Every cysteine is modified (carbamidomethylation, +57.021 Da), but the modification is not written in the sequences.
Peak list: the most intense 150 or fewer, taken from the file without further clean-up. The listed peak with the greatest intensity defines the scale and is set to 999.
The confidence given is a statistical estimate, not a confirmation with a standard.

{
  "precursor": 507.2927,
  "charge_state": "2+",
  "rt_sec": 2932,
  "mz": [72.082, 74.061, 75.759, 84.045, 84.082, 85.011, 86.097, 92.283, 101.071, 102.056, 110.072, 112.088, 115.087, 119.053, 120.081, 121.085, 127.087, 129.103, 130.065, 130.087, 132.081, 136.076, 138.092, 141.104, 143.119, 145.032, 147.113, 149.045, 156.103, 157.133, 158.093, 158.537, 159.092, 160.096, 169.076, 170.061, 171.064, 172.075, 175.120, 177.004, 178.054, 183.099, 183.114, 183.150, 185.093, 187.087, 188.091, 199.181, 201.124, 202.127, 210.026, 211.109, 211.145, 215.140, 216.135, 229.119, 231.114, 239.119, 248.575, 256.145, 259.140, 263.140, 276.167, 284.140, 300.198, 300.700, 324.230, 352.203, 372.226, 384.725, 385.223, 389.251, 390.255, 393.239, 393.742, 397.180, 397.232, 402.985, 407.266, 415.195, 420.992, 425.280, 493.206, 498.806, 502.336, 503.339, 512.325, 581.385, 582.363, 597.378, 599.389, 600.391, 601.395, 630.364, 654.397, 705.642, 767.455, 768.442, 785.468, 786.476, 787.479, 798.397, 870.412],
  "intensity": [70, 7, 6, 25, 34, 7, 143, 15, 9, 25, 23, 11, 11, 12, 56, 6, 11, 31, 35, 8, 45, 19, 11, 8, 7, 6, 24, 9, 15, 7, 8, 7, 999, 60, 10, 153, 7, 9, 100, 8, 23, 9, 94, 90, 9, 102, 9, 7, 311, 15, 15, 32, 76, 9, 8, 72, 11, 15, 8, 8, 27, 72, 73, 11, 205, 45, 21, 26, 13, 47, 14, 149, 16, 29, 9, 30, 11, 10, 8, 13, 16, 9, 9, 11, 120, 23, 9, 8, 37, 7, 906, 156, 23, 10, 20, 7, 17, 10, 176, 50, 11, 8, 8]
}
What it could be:
- EVWPLITR (high, 99%)
PTMs: none
Precursor error: +0.3 ppm
Explained intensity: 78%
Protein match: KRR-R motif-containing protein 1 (FUG_LOCUS356188, A0A4E9DVT4)
Residues: 160-167
Precursor neutral mass: 1012.571 Da
Marked peaks: [(72.082, "immonium V"), (74.061, "immonium T"), (84.045, "immonium E-H2O"), (86.097, "immonium L/I"), (102.056, "a1"), (112.088, "immonium R-NH3"), (158.093, "y1-NH3"), (159.092, "immonium W"), (160.096, "immonium W isotope"), (175.120, "y1"), (183.150, "internal PL-CO"), (201.124, "a2"), (202.127, "a2 isotope"), (211.109, "b2-H2O"), (211.145, "internal PL"), (215.140, "internal IT"), (229.119, "b2"), (256.145, "internal WP-CO"), (259.140, "y2-NH3"), (276.167, "y2"), (284.140, "internal WP"), (300.198, "y5(2+)"), (300.700, "y5(2+) isotope"), (324.230, "internal PLI"), (372.226, "y3-NH3"), (384.725, "y6-NH3(2+)"), (385.223, "y6-NH3(2+) isotope"), (389.251, "y3"), (390.255, "y3 isotope"), (393.239, "y6(2+)"), (393.742, "y6(2+) isotope"), (415.195, "b3"), (425.280, "internal PLIT"), (502.336, "y4"), (503.339, "y4 isotope"), (582.363, "y5-NH3"), (599.389, "y5"), (600.391, "y5 isotope"), (601.395, "y5 2nd isotope"), (767.455, "y6-H2O"), (768.442, "y6-NH3"), (785.468, "y6"), (786.476, "y6 isotope"), (787.479, "y6 2nd isotope")]

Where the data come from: The sample material stems from Fusarium graminearum. Sample details: extract: stress granule-enriched fraction. Digestion enzyme: trypsin. The instrument used was Q Exactive.